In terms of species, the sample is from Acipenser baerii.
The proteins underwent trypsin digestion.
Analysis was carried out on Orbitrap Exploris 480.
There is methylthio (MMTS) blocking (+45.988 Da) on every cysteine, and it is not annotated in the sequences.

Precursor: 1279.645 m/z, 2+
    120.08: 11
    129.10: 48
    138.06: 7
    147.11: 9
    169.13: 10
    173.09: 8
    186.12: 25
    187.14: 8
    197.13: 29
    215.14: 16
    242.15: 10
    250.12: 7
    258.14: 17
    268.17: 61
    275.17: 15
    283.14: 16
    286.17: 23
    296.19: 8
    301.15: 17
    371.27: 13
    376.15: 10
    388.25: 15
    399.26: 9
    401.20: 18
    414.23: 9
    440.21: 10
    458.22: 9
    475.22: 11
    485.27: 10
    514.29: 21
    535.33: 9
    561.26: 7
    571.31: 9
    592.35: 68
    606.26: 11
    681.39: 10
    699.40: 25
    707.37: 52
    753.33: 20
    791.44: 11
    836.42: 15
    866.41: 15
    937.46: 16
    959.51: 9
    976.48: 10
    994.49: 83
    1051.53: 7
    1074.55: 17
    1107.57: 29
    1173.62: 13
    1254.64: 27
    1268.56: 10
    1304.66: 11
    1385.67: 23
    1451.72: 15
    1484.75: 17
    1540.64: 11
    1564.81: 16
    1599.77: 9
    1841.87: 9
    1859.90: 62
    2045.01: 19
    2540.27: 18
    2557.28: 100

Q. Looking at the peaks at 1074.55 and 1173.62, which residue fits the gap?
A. The match is valine (V): gap 99.07, residue mass 99.07.

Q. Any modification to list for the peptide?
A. Yes (deamidation on N18).

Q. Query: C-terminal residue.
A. It is lysine (K).

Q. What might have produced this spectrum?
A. ITALDGKPYDVMFIGTEN(deam)GFLQK (high, 99%)

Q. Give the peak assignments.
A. 120.08 imm. F, 129.10 y1-18, 147.11 y1, 187.14 a2, 197.13 b2-18, 215.14 b2, 242.15 LQ internal, 258.14 y2-17, 268.17 b3-18, 275.17 y2, 301.15 DGK internal, 371.27 a4, 376.15 PYD internal, 388.25 y3, 399.26 b4, 401.20 TALD internal, 414.23 LDGK internal, 475.22 PYDV internal, 514.29 b5, 535.33 y4, 571.31 b6, 592.35 y5, 606.26 PYDVM internal, 681.39 b7-18, 699.40 b7, 707.37 y6, 753.33 PYDVMF internal, 836.42 y7, 937.46 y8, 959.51 b9, 976.48 y9-18, 994.49 y9, 1074.55 b10, 1107.57 y10, 1173.62 b11, 1254.64 y11, 1304.66 b12, 1385.67 y12, 1451.72 b13, 1484.75 y13, 1564.81 b14, 1599.77 y14, 1841.87 y16-18, 1859.90 y16, 2045.01 y18

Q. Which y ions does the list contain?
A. y1, y2, y3, y4, y5, y6, y7, y8, y9, y10, y11, y12, y13, y14, y16 and y18.